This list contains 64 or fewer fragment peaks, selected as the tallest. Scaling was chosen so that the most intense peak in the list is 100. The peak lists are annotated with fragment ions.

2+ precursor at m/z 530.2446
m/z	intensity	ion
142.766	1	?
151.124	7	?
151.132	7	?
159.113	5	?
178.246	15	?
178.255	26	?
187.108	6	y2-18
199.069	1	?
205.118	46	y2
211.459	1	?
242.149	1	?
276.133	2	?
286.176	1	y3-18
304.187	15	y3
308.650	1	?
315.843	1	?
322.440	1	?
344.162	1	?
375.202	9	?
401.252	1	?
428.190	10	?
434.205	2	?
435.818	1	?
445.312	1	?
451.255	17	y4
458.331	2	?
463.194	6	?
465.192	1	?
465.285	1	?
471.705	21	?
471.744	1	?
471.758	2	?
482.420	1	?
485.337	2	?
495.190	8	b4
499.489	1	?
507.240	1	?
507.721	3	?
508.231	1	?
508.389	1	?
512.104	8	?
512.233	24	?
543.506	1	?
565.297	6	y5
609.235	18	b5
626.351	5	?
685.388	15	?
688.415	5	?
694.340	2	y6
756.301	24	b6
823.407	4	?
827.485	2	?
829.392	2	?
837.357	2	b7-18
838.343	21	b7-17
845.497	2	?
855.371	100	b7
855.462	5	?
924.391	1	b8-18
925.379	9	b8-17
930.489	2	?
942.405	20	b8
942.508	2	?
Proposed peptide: AM(ox)FENFVSV (near certain)
Molecular formula: C48H70N10O15S
Share of listed intensity explained: 57%
Backbone bonds with an ion: 6 of 8
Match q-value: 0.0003
Neutral mass: 1058.475 Da
Residues whose order the peaks leave open: A1-F3

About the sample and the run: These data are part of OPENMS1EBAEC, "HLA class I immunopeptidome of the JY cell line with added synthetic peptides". The sample material stems from Homo sapiens. Sample conditions: strain: JY cell line. Undigested sample; no protease applied. Note that fragmentation was by CID.